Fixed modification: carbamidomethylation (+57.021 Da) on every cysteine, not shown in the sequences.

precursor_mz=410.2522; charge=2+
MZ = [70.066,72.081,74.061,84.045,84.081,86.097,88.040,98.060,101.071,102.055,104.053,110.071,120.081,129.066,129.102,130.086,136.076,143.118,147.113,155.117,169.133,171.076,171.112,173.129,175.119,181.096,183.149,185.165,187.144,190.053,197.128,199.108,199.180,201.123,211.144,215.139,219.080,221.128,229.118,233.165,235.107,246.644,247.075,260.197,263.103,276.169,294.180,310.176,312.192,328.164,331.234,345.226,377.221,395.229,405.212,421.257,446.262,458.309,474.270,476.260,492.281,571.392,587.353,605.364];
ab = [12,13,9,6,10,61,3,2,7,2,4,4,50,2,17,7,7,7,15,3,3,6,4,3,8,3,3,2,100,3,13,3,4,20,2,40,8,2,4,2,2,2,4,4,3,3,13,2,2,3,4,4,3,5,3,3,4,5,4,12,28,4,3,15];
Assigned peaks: 147.113 (y1), 294.180 (y2), 395.229 (y3), 492.281 (y4), 246.644 (y4^2+), 605.364 (y5), 215.139 (b2), 129.102 (y1-18), 130.086 (y1-17), 276.169 (y2-18), 377.221 (y3-18), 474.270 (y4-18), 587.353 (y5-18), 197.128 (b2-18), 74.061 (a1), 187.144 (a2), 171.112 (int(PT-28)), 181.096 (int(PT-18)), 183.149 (int(LP-28)), 199.108 (int(PT)), 211.144 (int(LP)), 312.192 (int(LPT)), 70.066 (imm P), 84.081 (imm K-17), 86.097 (imm L/I), 120.081 (imm F)
Candidates, best first:
1) TLLPTFK (confidence 0.99)
Theoretical neutral mass: 818.4902 Da; Precursor error: -0.4 ppm; Intensity explained: 70%; Bond coverage: 5 of 6; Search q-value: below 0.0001; Source protein: BPL/LPL catalytic domain-containing protein (A0A7M7G5Q3); Position in protein: 500-506; Species: Nasonia vitripennis; Neutral mass: 818.490 Da

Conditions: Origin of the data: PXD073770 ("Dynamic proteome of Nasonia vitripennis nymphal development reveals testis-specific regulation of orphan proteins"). Taxonomy: Nasonia vitripennis. Proteins were proteolysed with trypsin. Run on Q Exactive HF.